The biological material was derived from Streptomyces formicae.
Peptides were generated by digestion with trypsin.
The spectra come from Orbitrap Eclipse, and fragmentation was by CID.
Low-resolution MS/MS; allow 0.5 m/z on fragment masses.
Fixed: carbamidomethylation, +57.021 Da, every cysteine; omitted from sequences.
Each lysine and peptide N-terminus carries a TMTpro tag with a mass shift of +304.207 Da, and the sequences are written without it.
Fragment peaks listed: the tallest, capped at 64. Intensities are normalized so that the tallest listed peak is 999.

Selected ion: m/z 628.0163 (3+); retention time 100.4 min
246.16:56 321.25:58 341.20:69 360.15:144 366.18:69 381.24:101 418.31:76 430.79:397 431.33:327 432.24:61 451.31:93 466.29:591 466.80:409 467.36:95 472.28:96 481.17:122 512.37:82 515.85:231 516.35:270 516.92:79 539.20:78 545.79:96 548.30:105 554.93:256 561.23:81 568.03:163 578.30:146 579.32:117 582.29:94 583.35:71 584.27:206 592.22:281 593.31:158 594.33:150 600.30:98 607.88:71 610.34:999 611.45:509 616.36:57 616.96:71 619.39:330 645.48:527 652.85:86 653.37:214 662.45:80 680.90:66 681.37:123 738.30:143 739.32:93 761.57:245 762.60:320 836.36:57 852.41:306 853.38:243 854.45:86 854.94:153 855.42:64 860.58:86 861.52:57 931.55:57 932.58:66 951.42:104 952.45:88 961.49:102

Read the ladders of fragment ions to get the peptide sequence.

The neutral mass of the precursor (m/z 628.0163, 3+) is 1881.027 Da.

y series from the C-terminal end, starting value H2O + H+ (19.018):
y2 246.16: +227.14 = possibly A + R, or L/I + N, or Q + V
y3 360.15: +113.99 = N
y4 431.33: +71.18 = A
y5 578.30: +146.97 = F
y6 738.30: +160.00 = C(+57.02)
y7 852.41: +114.11 = N
y8 951.42: +99.01 = V
From the last y ion up to MH+: 930.61 = a gap that this step does not resolve

Here is the b series, read from the N-terminus and starting from a proton (1.007):
b1 418.31: +417.30 = L/I with the terminal +304.21
b3 662.45: +244.14 = possibly D + E, or F + P, or L/I + M, or M(+15.99) + P
b4 761.57: +99.12 = V
b5 860.58: +99.01 = V
b6 931.55: +70.97 = A

These steps get as far as L[244.14 Da]VVAVNCFAN[227.14 Da], leaving the gaps open. Each L may be isoleucine.

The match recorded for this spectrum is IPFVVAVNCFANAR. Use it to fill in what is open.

244.14 = PF (calculated 244.121)
227.14 = AR (calculated 227.138)
The peptide's calculated mass is 1881.026 Da.

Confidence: 99%
Peak assignments: 246.16 y2 | 360.15 y3 | 431.33 y4 | 578.30 y5 | 738.30 y6 | 852.41 y7 | 951.42 y8 | 418.31 b1 | 662.45 b3 | 761.57 b4 | 860.58 b5 | 931.55 b6 | 515.85 b7^2 | 653.37 b9^2 | 854.94 b13^2 | 561.23 y10^2 or y5-NH3 | 432.24 y4 iso1 | 861.52 b5 iso1